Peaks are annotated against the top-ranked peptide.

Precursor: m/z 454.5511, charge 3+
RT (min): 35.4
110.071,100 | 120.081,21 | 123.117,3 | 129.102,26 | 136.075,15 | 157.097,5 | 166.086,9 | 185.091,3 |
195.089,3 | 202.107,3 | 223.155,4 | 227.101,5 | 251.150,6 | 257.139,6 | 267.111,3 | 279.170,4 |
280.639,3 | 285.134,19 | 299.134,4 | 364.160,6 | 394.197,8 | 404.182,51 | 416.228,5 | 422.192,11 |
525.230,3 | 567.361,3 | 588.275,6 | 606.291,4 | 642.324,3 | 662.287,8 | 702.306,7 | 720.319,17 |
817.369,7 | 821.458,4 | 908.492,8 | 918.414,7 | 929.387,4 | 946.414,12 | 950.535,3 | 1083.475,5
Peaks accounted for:
166.086: y1+
279.170: y2+
416.228: y3+
642.324: y5+
285.134: b2+
422.192: b3+
720.319: b6+
817.369: b7+
946.414: b8+
1083.475: b9+
404.182: b3-H2O+
702.306: b6-H2O+
929.387: b8-NH3+
257.139: a2+
394.197: a3+
918.414: a8+
157.097: internal-PS-CO
185.091: internal-PS
223.155: internal-HL-CO
227.101: internal-PE
251.150: internal-HL
299.134: internal-PSN
364.160: internal-PEH
525.230: internal-PSNPE
662.287: internal-PSNPEH
110.071: H immonium
120.081: F immonium
Peptide call: HFHPSNPEHLF
Assignment confidence: confident, 99%
Modifications: none; Calculated mass: 1360.6313 Da; Mass error: +0.1 ppm; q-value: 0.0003; Protein: Nucleoporin Nup43 (NUP43, Q8NFH3); Residues: 268-278; Organism: Homo sapiens; Measured neutral mass: 1360.631 Da

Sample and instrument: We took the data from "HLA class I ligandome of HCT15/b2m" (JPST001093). Sample origin: Homo sapiens. Immunopeptidomics study profiling the HLA class I ligandome (peptides presented by HLA class I) of the colorectal cancer cell line HCT15 carrying beta-2-microglobulin (HCT15/b2m). HLA class I complexes were immunoprecipitated with the W6/32 antibody and the eluted peptides analysed by LC-MS/MS; a single run is deposited. The peptides were analyzed without enzymatic digestion. Data acquired on Q Exactive.